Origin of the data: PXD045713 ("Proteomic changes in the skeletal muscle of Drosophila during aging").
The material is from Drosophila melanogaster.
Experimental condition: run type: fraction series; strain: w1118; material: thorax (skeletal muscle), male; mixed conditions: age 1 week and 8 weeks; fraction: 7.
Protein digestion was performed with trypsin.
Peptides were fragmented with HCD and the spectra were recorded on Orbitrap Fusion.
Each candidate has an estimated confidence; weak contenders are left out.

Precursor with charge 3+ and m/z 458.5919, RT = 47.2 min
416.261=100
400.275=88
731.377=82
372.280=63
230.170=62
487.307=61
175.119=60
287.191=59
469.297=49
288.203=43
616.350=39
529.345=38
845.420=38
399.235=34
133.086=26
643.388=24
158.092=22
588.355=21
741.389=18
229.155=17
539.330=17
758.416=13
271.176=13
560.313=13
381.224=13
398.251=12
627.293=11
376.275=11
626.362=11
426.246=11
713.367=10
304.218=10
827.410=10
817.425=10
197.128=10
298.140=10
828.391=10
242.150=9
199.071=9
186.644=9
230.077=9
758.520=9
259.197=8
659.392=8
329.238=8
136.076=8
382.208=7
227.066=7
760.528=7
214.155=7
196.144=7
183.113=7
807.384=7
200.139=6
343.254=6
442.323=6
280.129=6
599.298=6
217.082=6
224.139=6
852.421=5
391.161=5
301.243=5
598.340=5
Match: [+229.1629]-GISEDNIQLR - 99%
Modified residues: a TMT 6/10/11-plex tag on the N-terminus; Molecular formula: C55[13C]4H101N16[15N]O20; Error: +1.8 ppm; Share of listed intensity explained: 79%; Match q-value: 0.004; Precursor neutral mass: 1372.754 Da; Order not fixed by the main ion series: none
Fragment assignments: y_1-NH3 (158.092) | y_1 (175.119) | internal-SE-H2O (199.071) | internal-IQ-CO (214.155) | internal-SE (217.082) | internal-DN (230.077) | tag ion (230.170) | internal-IQ (242.150) | a_1 (259.197) | y_2-NH3 (271.176) | b_1 (287.191) | y_2 (288.203) | a_2 (372.280) | y_3-H2O (398.251) | y_3-NH3 (399.235) | b_2 (400.275) | y_3 (416.261) | b_3-H2O (469.297) | b_3 (487.307) | y_4 (529.345) | a_4 (588.355) | b_4-H2O (598.340) | b_4 (616.350) | y_5-NH3 (626.362) | y_5 (643.388) | b_5-H2O (713.367) | b_5 (731.377) | y_6-NH3 (741.389) | y_6 (758.416) | a_6 (817.425) | b_6-H2O (827.410) | b_6-NH3 (828.391) | b_6 (845.420)